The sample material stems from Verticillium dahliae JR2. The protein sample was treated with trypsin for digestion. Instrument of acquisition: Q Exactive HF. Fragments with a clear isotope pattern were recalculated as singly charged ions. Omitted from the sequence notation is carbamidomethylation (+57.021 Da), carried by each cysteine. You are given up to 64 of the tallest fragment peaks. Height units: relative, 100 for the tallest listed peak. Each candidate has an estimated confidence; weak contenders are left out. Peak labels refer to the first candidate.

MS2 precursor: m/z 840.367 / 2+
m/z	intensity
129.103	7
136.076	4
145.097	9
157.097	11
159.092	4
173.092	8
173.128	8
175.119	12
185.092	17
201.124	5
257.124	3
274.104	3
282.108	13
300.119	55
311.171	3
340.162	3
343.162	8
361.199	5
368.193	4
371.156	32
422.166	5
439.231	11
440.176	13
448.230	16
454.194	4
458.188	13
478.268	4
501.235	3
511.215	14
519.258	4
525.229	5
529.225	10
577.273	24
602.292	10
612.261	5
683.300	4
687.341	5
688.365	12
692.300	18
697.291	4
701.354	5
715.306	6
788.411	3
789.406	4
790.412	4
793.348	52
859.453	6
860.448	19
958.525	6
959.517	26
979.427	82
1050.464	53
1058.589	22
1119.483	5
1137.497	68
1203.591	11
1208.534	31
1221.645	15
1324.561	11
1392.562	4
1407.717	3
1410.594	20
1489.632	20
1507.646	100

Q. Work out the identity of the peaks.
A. 145.097 -> a2, 157.097 -> internal PS-CO, 159.092 -> Imm-W, 173.092 -> b2, 175.119 -> y1, 185.092 -> internal PS, 274.104 -> internal SDA, 282.108 -> internal PSD-H2O, 300.119 -> internal PSD, 361.199 -> y2, 371.156 -> internal PSDA, 448.230 -> y3, 454.194 -> b5-H2O, 458.188 -> internal PSDAS, 525.229 -> b6-H2O, 529.225 -> internal PSDASA, 577.273 -> y4, 612.261 -> b7-H2O, 683.300 -> b8-H2O, 692.300 -> y5, 697.291 -> y12-NH3++, 793.348 -> y6, 979.427 -> y7, 1050.464 -> y8, 1119.483 -> y9-H2O, 1137.497 -> y9, 1208.534 -> y10, 1410.594 -> y12, 1489.632 -> y13-H2O, 1507.646 -> y13

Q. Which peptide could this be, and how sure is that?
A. ATPSDASAWTDESWR
Est. probability: 99%

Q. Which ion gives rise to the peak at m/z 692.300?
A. m/z 692.300 is identified as y5, representing the last 5 residues (DESWR), charge 1+.

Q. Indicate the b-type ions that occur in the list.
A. b2.

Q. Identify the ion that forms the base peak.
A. m/z 1507.646 is identified as y13, representing the last 13 residues (PSDASAWTDESWR), charge 1+.

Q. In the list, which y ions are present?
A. y1, y2, y3, y4, y5, y6, y7, y8, y9, y10, y12 and y13.